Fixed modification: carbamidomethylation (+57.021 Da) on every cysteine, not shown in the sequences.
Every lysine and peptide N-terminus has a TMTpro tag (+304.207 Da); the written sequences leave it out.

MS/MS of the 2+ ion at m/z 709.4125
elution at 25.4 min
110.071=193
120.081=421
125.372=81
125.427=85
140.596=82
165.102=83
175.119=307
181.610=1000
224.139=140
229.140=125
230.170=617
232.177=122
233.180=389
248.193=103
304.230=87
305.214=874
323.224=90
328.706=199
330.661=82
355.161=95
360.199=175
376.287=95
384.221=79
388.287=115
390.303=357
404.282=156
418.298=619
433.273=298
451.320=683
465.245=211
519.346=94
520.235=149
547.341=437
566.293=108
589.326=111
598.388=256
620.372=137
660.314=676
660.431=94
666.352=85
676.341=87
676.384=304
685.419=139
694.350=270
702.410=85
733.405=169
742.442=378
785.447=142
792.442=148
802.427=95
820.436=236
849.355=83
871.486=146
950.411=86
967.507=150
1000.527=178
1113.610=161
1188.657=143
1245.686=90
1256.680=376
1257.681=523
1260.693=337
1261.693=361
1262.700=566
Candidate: LEEGSFK, 99%
Modifications: only the fixed ones
Calculated monoisotopic mass: 1416.8110 Da
Error: -0.4 ppm
Explained intensity: 37%
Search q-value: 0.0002
Organism: Homo sapiens
Residues the ladder does not order: none
Assigned peaks:
451.320,y1
598.388,y2
685.419,y3
742.442,y4
871.486,y5
1000.527,y6
418.298,b1
547.341,b2
676.384,b3
733.405,b4
820.436,b5
967.507,b6
802.427,b5-H2O
390.303,a1
519.346,a2
792.442,a5
120.081,imm. F
305.214,tag ion

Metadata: Sample species: Homo sapiens. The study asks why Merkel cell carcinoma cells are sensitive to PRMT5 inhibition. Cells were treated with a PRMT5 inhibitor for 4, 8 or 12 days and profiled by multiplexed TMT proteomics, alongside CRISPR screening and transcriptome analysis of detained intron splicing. Sample details: material: Merkel cell carcinoma cells. Protease used: trypsin. Acquired on Orbitrap Eclipse with HCD.